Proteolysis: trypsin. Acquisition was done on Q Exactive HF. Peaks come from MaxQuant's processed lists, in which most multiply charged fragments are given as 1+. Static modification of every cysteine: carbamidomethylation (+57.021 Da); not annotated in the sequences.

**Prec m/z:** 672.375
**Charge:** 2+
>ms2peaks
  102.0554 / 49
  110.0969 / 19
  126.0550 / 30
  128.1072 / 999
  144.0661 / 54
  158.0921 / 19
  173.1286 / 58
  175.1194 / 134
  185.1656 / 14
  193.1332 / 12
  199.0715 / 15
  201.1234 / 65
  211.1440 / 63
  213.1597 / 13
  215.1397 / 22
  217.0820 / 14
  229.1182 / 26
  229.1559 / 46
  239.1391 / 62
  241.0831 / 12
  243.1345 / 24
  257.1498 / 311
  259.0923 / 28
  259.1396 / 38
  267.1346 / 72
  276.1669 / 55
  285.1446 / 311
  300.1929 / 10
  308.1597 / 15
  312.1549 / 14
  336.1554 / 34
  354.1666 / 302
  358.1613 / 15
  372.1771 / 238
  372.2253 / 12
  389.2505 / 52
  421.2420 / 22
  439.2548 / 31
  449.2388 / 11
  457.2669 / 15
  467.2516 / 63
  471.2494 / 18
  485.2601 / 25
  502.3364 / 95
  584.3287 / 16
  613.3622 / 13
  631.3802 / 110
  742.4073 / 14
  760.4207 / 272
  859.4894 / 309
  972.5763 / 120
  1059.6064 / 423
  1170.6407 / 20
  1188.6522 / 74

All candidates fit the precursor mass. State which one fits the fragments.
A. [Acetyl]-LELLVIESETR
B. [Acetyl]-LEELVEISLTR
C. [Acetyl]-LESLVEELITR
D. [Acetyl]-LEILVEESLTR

C - [Acetyl]-LESLVEELITR.

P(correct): 0.85
Fragment ions: 128.11 [a1], 1059.61 [y9], 285.14 [b2], 257.15 [a2], 859.49 [y7], 354.17 [b3-H2O], 760.42 [y6], 372.18 [b3], 175.12 [y1], 972.58 [y8], 631.38 [y5], 502.34 [y4], 1188.65 [y10], 267.13 [b2-H2O], 201.12 [internal SL], 467.25 [b4-H2O], 173.13 [internal SL-CO], 276.17 [y2], 389.25 [y3], 102.06 [Imm-E], 259.14 [y2-NH3], 259.09 [internal EE], 229.12 [internal VE], 485.26 [b4], 243.13 [internal EL], 421.24 [y7-H2O++], 215.14 [internal IT], 1170.64 [y10-H2O], 158.09 [y1-NH3], 471.25 [internal LVEE], 584.33 [b5], 457.27 [a4], 358.16 [internal VEE], 199.07 [internal ES-H2O], 742.41 [y6-H2O], 185.17 [internal LV-CO], 217.08 [internal ES], 613.36 [y5-H2O], 213.16 [internal LV], 241.08 [internal EE-H2O], 372.23 [y3-NH3], 300.19 [internal SLV]